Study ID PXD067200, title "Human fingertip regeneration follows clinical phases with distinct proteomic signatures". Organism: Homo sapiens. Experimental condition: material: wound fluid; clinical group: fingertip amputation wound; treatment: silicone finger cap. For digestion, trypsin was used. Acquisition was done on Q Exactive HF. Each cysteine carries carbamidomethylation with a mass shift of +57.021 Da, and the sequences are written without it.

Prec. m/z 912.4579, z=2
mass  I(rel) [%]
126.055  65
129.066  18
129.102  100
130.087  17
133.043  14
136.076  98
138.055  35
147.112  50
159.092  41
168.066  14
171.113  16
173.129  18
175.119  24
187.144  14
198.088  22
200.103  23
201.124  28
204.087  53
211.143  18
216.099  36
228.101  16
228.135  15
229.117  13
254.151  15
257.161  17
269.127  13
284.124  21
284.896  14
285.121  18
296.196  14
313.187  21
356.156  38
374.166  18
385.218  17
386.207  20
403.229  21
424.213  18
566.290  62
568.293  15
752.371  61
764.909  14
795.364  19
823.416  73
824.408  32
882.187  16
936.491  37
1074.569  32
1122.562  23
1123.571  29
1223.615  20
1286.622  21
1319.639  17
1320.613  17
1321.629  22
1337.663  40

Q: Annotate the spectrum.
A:
y1	147.112
y3	403.229
y4	566.290
y5	752.371
y7	936.491
y8	1122.562
y9	1223.615
y10	1337.663
b4	374.166
y1-H2O	129.102
y1-NH3	130.087
y2-H2O	257.161
y3-H2O	385.218
y10-H2O	1319.639
y13-H2O 2+	824.408
b3-H2O	269.127
b4-H2O	356.156
int. SI-CO	173.129
int. SQ-H2O	198.088
int. SI	201.124
int. SQ	216.099
int. IN	228.135
immonium Y	136.076
immonium W	159.092
y8 M+1	1123.571

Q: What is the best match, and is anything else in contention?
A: ASQSINTWLAWYQQK (prob. 99%)

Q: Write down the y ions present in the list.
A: y1, y3, y4, y5, y7, y8, y9 and y10.

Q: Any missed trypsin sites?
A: There are none.